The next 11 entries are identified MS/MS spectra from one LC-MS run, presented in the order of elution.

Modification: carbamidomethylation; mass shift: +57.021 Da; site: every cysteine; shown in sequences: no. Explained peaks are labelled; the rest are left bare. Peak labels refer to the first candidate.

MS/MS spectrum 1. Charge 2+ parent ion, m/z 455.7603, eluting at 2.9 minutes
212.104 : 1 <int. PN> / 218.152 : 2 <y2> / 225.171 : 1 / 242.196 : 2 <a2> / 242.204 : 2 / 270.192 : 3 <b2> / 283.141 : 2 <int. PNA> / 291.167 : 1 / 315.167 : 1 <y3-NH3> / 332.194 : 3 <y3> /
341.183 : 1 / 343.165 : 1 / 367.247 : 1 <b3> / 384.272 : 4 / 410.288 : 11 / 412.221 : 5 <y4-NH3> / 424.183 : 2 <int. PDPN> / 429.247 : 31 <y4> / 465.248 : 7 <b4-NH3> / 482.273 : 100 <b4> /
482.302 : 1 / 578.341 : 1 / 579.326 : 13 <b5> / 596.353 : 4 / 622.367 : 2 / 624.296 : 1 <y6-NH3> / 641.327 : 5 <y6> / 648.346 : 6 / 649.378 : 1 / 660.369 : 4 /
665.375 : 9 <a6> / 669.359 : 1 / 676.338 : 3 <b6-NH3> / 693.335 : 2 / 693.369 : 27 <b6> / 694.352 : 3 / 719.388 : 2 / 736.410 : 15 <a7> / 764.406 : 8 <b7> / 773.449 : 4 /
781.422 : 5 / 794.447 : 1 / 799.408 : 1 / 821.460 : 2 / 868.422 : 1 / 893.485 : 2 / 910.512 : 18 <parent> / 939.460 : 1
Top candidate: RIPDPNAK
P(correct): 99%
Other candidates: none close
Mass error: +3.1 ppm

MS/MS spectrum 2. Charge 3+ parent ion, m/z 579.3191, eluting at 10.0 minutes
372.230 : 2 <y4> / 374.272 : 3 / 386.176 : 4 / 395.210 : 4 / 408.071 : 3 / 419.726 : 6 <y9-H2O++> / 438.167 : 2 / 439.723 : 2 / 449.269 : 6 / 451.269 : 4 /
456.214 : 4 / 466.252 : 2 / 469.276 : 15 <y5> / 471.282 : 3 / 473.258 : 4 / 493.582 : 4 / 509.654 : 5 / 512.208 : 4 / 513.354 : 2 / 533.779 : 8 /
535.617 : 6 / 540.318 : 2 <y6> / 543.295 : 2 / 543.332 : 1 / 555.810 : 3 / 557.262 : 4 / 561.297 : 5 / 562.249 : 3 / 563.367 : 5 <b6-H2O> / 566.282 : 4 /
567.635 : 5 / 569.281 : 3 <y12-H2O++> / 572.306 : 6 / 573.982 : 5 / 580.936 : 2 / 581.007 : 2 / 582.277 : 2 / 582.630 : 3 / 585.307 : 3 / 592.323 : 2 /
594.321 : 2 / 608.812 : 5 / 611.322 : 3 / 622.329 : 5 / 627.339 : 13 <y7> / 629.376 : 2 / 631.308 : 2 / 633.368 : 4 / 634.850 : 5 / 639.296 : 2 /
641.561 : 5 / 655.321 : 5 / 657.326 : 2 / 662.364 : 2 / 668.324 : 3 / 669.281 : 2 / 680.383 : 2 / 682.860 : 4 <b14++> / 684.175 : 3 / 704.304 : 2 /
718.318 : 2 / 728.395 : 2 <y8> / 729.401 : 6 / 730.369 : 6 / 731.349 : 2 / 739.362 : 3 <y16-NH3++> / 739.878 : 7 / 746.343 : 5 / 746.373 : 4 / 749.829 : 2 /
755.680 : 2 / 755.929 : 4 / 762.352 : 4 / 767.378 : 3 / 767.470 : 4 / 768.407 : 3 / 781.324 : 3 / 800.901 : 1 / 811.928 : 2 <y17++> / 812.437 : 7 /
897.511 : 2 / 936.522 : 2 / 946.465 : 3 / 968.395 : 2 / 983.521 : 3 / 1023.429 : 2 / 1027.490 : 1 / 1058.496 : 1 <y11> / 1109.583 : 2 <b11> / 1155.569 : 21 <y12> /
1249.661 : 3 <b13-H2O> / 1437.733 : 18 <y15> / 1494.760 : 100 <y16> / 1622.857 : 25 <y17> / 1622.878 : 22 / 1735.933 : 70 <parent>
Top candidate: IKGPGKPDSQTSAPPGAK
P(correct): 99%
Other candidates: none close
Mass error: +5.2 ppm

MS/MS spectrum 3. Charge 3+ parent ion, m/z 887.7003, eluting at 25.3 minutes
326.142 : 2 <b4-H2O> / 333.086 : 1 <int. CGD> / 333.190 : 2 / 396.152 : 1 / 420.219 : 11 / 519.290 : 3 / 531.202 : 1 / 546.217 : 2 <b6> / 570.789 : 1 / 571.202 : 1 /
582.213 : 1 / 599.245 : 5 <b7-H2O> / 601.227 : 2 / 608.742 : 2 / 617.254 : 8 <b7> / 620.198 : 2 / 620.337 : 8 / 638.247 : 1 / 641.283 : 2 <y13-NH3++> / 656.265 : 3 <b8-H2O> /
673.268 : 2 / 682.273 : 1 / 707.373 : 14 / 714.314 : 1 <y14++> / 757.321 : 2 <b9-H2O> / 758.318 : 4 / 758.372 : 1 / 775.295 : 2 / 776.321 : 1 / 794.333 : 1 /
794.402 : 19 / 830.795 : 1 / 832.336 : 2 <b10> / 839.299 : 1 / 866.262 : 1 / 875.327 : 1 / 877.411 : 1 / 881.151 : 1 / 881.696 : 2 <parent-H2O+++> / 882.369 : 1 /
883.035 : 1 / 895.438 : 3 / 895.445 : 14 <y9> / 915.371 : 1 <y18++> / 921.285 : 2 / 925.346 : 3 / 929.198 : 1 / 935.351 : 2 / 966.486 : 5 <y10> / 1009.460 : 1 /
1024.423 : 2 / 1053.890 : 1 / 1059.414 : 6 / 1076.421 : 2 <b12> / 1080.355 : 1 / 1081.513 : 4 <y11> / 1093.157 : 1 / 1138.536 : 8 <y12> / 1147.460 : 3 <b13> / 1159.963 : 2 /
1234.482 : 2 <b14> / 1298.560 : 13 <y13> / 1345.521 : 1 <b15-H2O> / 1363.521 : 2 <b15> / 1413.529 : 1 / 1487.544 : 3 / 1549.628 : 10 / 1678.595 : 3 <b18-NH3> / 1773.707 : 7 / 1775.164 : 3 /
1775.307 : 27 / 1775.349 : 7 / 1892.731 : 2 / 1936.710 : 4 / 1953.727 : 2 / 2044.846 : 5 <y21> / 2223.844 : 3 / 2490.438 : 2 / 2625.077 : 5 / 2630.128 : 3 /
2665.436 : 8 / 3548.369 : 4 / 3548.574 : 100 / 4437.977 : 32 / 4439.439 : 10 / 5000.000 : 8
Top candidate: GGTQSDAGTGDEASECGDAASSTVSTSR
P(correct): 90%
Other candidates: none close
Mass error: +1.9 ppm

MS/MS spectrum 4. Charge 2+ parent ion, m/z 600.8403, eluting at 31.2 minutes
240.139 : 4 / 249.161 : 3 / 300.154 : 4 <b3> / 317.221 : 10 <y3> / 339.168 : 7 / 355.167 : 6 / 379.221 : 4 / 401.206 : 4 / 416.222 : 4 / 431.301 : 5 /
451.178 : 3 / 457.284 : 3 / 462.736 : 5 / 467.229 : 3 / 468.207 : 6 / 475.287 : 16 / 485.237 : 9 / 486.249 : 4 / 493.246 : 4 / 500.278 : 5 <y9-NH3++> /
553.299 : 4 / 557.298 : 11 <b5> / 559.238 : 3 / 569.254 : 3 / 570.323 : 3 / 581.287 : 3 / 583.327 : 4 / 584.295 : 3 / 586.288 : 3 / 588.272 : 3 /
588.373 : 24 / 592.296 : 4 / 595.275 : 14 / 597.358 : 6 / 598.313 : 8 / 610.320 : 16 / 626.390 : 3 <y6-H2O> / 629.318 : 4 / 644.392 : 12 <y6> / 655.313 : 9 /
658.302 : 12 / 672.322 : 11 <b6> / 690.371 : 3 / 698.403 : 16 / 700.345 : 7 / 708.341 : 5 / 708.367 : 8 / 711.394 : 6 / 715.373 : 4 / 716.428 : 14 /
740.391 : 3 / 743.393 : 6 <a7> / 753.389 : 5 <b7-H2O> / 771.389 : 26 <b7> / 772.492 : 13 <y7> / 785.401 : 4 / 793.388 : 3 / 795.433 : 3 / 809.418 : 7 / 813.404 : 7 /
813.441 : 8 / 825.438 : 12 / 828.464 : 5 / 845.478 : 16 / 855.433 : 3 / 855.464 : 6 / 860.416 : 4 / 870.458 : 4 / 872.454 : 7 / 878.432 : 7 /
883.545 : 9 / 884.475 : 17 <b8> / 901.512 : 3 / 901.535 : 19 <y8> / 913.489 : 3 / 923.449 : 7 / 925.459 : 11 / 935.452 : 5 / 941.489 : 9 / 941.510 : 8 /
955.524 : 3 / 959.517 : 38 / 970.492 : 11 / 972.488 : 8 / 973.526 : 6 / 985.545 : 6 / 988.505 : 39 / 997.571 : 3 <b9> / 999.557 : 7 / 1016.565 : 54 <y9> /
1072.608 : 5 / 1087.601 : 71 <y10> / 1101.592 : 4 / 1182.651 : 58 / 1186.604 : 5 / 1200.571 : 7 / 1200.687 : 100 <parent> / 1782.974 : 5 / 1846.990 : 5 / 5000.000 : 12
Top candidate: IADEKDVILGK
P(correct): 90%
Other candidates: none close
Mass error: -8.4 ppm

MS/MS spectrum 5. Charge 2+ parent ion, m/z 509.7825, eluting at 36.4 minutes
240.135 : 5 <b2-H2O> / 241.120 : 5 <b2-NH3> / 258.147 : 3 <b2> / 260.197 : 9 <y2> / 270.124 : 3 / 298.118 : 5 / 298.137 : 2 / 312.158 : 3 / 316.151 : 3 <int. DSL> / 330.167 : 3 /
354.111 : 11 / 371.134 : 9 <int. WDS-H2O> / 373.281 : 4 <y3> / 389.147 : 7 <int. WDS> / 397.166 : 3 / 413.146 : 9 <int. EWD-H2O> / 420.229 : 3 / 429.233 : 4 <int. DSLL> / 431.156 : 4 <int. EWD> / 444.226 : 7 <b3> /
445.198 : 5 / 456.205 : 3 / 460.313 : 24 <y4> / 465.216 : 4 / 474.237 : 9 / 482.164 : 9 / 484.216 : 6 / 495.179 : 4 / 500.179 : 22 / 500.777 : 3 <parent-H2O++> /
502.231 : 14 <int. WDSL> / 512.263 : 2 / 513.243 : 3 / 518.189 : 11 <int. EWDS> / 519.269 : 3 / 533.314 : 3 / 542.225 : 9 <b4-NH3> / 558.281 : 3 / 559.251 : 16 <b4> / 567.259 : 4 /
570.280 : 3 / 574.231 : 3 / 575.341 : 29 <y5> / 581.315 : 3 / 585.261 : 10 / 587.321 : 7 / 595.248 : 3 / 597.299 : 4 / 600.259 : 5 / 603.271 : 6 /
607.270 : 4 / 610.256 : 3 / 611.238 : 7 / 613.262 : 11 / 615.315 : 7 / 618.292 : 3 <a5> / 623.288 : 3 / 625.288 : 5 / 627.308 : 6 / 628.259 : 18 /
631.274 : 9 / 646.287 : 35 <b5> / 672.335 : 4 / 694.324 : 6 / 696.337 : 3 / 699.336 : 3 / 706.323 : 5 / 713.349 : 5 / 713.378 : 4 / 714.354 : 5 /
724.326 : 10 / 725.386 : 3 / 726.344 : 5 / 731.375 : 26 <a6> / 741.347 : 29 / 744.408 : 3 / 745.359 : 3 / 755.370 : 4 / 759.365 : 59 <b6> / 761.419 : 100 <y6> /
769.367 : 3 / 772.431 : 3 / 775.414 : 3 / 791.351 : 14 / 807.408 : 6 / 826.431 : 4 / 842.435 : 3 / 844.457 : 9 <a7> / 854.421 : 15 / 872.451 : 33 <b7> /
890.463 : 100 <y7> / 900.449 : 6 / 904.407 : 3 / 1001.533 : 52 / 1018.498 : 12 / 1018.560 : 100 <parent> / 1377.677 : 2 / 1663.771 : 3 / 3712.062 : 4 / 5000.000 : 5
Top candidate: KEWDSLLK
P(correct): 99%
Other candidates: none close
Mass error: +0.9 ppm

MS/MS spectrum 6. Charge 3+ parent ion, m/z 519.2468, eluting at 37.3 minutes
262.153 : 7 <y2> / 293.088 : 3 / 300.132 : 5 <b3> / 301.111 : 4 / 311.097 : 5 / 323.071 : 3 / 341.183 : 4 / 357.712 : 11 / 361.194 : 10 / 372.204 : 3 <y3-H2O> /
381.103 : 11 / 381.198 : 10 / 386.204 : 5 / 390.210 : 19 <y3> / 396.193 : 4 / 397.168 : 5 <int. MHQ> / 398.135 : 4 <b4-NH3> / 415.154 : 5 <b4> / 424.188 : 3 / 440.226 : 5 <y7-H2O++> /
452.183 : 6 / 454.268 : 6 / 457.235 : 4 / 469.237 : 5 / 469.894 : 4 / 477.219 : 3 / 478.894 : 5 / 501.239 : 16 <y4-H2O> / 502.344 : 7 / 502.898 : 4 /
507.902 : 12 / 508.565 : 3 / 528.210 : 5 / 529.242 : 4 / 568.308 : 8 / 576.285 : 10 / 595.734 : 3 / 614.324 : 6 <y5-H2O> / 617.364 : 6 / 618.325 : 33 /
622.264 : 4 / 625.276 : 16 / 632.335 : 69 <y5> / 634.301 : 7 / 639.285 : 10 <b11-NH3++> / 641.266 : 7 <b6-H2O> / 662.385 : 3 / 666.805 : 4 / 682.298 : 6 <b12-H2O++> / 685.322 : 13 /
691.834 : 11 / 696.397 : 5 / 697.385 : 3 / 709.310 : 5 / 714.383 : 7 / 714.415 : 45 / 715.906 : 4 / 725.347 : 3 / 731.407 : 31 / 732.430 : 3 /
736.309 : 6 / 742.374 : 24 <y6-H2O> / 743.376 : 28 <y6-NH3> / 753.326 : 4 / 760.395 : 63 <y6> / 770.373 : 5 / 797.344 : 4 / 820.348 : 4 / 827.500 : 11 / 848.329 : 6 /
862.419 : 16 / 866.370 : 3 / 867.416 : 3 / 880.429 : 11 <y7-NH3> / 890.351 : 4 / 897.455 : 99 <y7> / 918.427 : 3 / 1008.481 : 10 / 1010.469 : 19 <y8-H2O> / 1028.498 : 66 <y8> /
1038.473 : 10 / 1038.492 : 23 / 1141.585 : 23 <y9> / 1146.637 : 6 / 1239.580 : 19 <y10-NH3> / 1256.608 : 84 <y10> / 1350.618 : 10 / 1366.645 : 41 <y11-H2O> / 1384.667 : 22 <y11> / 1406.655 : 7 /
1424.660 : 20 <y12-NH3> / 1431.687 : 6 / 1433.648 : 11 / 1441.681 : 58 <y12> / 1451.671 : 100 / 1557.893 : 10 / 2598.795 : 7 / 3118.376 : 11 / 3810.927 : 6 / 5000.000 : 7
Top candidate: NGQDIMHQIEQSR
P(correct): 99%
Other candidates: none close
Mass error: -1.5 ppm

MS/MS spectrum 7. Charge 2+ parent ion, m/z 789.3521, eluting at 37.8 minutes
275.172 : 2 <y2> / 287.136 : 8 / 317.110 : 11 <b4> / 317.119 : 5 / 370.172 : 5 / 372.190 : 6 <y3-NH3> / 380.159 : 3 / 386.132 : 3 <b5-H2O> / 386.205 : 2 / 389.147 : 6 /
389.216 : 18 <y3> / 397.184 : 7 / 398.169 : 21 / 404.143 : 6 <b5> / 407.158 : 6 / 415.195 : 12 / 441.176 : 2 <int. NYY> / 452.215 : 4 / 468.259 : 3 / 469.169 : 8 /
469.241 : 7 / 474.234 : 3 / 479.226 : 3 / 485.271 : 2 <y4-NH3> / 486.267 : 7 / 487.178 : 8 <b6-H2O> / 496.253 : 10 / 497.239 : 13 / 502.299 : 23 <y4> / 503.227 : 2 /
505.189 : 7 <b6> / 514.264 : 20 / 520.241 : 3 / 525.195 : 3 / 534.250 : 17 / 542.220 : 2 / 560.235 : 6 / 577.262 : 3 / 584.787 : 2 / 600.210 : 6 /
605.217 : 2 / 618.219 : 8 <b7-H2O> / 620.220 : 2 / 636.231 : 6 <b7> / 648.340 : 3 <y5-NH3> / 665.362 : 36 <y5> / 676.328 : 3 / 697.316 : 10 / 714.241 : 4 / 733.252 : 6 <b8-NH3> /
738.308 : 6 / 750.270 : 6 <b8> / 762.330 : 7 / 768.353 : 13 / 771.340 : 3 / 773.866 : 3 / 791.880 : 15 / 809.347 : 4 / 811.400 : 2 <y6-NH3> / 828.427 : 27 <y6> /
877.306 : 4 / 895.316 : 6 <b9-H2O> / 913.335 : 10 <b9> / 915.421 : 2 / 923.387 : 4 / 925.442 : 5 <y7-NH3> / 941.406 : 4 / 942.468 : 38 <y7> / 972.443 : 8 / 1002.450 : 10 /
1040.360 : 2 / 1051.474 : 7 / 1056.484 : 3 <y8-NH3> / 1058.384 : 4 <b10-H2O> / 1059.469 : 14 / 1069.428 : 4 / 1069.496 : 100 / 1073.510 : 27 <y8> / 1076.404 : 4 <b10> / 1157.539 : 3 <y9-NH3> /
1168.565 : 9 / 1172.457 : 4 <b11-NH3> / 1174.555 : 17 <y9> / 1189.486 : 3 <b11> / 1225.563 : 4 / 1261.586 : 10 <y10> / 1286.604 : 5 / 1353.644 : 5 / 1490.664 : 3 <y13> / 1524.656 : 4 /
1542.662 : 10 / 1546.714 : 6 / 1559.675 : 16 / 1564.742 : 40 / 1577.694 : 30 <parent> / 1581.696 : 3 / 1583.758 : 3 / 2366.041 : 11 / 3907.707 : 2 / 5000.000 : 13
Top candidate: SGGDSTMNYYLNQK
P(correct): 99%
Other candidates: none close
Mass error: +4.4 ppm

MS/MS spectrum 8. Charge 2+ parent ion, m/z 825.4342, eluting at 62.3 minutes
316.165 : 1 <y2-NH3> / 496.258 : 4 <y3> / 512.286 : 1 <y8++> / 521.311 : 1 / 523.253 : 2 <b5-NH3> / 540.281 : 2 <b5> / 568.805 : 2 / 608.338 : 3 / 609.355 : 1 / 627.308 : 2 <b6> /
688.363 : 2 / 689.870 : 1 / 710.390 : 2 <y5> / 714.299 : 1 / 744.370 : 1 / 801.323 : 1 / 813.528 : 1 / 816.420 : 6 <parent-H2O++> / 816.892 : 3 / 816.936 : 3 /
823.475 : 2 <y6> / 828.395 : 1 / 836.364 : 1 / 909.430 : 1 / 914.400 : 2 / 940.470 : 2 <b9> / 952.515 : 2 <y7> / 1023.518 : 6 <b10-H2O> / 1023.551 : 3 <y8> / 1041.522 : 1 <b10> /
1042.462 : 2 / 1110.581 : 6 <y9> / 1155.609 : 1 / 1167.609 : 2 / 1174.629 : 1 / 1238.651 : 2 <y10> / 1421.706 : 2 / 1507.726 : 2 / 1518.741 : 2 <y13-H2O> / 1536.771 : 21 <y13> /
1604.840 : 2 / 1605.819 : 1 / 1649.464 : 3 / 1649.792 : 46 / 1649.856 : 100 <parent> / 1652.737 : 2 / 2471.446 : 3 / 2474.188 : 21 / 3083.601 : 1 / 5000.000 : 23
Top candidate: LSPNQSAELTIYWK
P(correct): 98%
Other candidates: none close
Mass error: +4.7 ppm

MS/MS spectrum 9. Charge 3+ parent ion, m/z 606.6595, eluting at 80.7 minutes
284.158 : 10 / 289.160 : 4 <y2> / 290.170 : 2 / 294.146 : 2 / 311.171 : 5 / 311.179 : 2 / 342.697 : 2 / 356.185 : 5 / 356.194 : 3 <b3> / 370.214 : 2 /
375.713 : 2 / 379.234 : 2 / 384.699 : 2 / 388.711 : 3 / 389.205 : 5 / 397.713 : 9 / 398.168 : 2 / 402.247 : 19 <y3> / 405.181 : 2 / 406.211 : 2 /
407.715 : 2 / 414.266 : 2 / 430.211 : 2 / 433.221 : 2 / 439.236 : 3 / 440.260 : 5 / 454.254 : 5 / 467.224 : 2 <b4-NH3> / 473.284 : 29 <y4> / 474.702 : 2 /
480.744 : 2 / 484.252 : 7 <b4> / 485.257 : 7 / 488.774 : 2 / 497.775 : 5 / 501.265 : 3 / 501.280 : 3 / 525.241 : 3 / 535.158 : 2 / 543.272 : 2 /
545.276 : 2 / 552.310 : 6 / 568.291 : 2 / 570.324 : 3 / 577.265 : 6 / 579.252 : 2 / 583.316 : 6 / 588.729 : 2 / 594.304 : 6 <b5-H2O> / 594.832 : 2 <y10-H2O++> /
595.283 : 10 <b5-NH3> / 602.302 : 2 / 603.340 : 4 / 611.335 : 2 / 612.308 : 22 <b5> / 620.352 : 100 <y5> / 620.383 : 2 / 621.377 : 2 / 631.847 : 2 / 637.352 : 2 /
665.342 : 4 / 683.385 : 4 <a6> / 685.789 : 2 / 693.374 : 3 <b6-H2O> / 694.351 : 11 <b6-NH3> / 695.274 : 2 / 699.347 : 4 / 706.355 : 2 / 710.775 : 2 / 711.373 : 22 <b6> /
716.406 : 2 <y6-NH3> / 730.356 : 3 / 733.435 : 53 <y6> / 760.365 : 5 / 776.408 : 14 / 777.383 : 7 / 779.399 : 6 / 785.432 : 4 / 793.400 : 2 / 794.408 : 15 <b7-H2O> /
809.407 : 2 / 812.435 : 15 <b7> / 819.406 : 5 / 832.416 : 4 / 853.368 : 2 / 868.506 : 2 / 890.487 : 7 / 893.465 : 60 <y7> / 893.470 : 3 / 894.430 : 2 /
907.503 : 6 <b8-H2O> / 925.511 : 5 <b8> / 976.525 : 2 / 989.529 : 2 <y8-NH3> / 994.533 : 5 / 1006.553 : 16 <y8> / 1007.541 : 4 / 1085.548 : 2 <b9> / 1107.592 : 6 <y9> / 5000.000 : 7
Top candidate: QNIQQVTLCIFALNR
P(correct): 99%
Other candidates: none close
Mass error: -2.8 ppm

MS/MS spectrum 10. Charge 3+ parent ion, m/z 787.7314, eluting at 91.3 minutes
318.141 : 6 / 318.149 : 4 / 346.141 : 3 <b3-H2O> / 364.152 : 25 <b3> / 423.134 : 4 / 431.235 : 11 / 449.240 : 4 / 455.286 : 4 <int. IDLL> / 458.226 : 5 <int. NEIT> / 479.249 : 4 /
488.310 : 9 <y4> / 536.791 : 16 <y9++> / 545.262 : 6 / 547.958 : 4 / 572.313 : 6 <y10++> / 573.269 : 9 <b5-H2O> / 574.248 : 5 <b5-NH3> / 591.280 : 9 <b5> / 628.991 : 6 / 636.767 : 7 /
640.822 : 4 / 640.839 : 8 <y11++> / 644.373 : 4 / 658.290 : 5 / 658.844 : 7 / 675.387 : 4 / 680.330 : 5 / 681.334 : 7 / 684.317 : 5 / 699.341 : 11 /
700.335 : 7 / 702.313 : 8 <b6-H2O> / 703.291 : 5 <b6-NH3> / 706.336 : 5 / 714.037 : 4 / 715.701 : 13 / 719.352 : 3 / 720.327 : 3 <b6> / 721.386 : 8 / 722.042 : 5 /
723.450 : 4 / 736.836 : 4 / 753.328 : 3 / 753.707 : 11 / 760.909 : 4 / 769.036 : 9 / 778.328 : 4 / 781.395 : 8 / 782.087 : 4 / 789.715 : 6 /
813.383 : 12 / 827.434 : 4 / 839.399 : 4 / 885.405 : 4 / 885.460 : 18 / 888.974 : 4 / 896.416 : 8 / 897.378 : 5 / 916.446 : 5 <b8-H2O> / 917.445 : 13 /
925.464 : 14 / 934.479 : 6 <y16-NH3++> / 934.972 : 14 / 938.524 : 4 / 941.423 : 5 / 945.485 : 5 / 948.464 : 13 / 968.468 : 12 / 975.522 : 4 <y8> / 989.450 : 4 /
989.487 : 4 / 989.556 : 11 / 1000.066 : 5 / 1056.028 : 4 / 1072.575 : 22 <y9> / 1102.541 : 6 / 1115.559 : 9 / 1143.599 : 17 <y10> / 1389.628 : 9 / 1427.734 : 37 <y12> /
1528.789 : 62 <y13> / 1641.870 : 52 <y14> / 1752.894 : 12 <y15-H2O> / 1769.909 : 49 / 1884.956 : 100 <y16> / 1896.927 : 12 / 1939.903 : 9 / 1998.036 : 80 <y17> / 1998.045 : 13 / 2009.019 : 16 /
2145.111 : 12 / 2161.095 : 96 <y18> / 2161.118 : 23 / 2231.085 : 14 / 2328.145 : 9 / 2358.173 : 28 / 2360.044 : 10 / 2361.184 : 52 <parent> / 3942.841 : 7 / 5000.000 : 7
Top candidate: EAYLNEITFHAPCDVIDLLK
P(correct): 99%
Other candidates: none close
Mass error: +0.1 ppm

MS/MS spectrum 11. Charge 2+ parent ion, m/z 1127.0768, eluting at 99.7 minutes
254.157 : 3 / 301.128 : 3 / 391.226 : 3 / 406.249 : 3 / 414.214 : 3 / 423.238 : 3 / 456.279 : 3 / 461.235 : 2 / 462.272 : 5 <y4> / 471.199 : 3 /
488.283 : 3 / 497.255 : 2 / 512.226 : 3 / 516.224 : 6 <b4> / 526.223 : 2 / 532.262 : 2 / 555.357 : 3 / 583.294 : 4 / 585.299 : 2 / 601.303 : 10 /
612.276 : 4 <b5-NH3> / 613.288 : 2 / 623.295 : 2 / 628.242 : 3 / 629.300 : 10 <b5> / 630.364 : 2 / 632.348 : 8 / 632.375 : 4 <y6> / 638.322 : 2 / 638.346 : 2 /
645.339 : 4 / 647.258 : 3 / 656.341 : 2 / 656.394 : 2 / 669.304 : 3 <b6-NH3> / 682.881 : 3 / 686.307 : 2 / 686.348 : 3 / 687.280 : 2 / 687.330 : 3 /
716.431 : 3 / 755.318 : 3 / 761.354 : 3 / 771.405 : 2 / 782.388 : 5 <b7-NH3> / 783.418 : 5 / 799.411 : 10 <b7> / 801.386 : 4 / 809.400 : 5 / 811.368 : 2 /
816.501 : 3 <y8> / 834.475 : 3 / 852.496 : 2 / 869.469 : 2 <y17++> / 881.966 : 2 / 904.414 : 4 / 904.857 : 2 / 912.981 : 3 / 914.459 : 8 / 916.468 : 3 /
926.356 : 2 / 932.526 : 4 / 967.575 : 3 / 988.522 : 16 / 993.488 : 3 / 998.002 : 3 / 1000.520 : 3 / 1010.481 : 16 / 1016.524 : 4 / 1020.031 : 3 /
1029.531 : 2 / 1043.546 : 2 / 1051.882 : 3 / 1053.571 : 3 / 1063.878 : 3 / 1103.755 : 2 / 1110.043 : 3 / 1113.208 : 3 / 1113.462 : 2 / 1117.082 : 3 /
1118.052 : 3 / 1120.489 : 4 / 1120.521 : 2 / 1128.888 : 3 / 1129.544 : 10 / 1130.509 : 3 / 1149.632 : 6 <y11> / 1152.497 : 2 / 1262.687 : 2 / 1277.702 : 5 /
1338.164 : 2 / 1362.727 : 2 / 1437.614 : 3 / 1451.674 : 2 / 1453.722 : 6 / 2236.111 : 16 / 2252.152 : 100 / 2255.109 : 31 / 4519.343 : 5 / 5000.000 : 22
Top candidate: SQWNIGISSMFADAIGLAPFK
P(correct): 90%
Other candidates: none close
Mass error: +4.0 ppm

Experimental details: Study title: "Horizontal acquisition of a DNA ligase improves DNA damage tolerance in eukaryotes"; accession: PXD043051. The material is from Adineta vaga. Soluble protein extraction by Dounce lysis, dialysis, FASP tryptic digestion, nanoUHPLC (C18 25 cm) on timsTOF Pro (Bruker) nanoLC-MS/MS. The sample: material: whole animal soluble protein extract. Digestion was done with trypsin. The peptides were measured on timsTOF Pro.